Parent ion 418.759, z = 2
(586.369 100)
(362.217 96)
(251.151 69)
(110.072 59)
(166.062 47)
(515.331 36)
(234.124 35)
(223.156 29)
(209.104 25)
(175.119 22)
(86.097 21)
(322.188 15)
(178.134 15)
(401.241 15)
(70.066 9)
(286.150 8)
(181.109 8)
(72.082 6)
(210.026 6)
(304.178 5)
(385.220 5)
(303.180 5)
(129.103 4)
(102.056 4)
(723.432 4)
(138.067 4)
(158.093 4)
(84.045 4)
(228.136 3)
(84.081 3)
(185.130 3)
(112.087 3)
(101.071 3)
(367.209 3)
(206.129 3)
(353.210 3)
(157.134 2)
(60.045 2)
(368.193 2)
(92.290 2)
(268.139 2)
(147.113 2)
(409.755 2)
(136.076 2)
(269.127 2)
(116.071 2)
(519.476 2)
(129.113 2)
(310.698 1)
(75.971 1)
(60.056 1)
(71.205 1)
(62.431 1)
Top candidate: LHAIVQR
Probability correct: 98%
Share of listed intensity explained: 76% | Precursor neutral mass: 835.503 Da | Order not fixed by the main ion series: I4-V5
Peaks accounted for: {"175.119": "y1", "303.180": "y2", "515.331": "y4", "586.369": "y5", "723.432": "y6", "362.217": "y6²⁺", "251.151": "b2", "322.188": "b3", "158.093": "y1-NH3", "286.150": "y2-NH3", "385.220": "y3-NH3", "304.178": "b3-H2O", "223.156": "a2", "409.755": "prec-H2O²⁺", "157.134": "int(AI-CO)", "181.109": "int(HA-CO)", "185.130": "int(AI)", "209.104": "int(HA)", "228.136": "int(VQ)", "72.082": "immonium V", "84.045": "immonium Q-NH3", "86.097": "immonium L/I", "101.071": "immonium Q", "110.072": "immonium H", "112.087": "immonium R-NH3", "129.113": "immonium R"}

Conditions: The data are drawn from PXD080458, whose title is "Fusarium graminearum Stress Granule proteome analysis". The material is from Fusarium graminearum. Recorded for this sample: extract: stress granule-enriched fraction. Digestion: trypsin. Mass spectrometer: Q Exactive.